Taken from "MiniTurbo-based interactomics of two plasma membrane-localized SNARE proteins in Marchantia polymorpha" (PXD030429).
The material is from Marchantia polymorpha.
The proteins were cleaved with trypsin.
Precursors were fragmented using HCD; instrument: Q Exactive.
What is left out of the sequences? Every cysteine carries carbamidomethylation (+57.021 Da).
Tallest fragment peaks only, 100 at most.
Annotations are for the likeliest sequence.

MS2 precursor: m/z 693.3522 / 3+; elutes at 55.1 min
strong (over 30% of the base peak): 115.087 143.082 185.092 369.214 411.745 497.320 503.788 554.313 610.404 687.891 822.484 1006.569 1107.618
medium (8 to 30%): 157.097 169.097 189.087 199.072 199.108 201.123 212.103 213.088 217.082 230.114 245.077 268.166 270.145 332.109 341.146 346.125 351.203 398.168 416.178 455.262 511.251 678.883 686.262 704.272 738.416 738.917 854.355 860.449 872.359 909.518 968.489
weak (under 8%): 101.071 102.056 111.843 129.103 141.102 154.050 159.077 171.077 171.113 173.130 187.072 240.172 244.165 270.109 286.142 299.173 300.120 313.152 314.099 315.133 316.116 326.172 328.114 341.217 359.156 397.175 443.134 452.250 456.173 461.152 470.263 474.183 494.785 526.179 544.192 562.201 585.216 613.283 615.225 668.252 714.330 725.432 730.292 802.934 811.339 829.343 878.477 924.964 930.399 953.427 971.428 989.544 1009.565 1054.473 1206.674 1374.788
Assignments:
244.165: y(2)
497.320: y(4)
610.404: y(5)
725.432: y(6)
822.484: y(7)
411.745: y(7)^2
909.518: y(8)
455.262: y(8)^2
1006.569: y(9)
503.788: y(9)^2
1107.618: y(10)
554.313: y(10)^2
687.891: y(13)^2
738.416: y(14)^2
802.934: y(15)^2
860.449: y(16)^2
924.964: y(17)^2
968.489: y(18)^2
143.082: b(2)
230.114: b(3)
359.156: b(4)
474.183: b(5)
704.272: b(7)
872.359: b(9)
971.428: b(10)
129.103: y(1)-H2O
989.544: y(9)-NH3
494.785: y(9)-H2O^2
678.883: y(13)-H2O^2
212.103: b(3)-H2O
341.146: b(4)-H2O
456.173: b(5)-H2O
585.216: b(6)-H2O
686.262: b(7)-H2O
854.355: b(9)-H2O
953.427: b(10)-H2O
1054.473: b(11)-H2O
115.087: a(2)
141.102: int. PA-CO
157.097: int. PS-CO
159.077: int. AS
169.097: int. PA
171.113: int. AV
173.130: int. VT-CO
185.092: int. PS
189.087: int. SE-CO
199.072: int. SE-H2O
199.108: int. TP
201.123: int. VT
213.088: int. PD
217.082: int. SE
245.077: int. ED
268.166: int. PAV
270.145: int. TPA
286.142: int. TPS
300.120: int. SPD
314.099: int. SED-H2O
326.172: int. PDI
328.114: int. DET-H2O
332.109: int. SED
346.125: int. DET
369.214: int. TPAV
397.175: int. PSPD
461.152: int. SEDE
102.056: E immonium
738.917: y(14)^2+i
Leading candidate: AASEDETPAVTPSPDIPRPK (99%)
Share of listed intensity explained: 85%; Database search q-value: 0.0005; Precursor neutral mass: 2077.035 Da; Peptide ends: one end was not made by the enzyme